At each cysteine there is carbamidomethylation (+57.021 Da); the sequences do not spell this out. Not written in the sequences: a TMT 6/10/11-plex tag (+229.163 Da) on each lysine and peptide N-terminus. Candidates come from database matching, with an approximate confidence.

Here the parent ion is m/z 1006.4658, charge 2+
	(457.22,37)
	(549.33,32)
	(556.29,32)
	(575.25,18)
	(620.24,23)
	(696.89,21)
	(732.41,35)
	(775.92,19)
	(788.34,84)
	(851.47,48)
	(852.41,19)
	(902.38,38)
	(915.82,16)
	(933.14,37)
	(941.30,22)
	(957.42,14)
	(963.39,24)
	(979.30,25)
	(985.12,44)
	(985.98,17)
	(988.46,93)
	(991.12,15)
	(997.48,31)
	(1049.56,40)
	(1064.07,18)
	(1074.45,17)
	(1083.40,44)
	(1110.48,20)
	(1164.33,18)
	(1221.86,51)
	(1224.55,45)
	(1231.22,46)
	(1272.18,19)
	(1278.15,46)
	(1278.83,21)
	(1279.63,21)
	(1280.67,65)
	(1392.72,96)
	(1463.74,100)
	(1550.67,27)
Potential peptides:
#1 ETDNVNFDDIASSENL | high, 99%
PTMs: only the fixed ones
Formula: C81[13C]4H131N20[15N]O35
Calculated mass: 2010.9221 Da
Bond coverage: 7 of 15
Organism: Rattus norvegicus
Observed mass: 2010.917 Da
Termini: one end was not made by the enzyme
Stretches of unproven order: E1-D3, N4-V5, D8-I10, S13-L16
Ions assigned: 549.33 (y5) | 620.24 (y6 +A) | 963.39 (y9 +DDI) | 1110.48 (y10 +F) | 1224.55 (y11 +N) | 575.25 (b3 +ETD) | 788.34 (b5 +NV) | 902.38 (b6 +N) | 1049.56 (b7 +F) | 1392.72 (b10 +DDI) | 1463.74 (b11 +A) | 1550.67 (b12 +S) | 997.48 (precursor-18(2+))

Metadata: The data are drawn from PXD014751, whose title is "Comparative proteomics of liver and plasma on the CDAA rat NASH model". Sample organism: Rattus norvegicus. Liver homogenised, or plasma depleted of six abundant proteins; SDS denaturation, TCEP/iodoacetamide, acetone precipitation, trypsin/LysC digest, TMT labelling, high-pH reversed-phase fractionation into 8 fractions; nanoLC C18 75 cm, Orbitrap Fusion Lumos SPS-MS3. Experimental condition: strain: Han Wistar (RjHan:WI); time: 12 weeks on diet; diet: CDAA and CSAA animals mixed in one TMT plex. The protein sample was treated with trypsin for digestion. Measured on Orbitrap Fusion Lumos (CID). The fragment scans are low resolution (about ±0.5 m/z).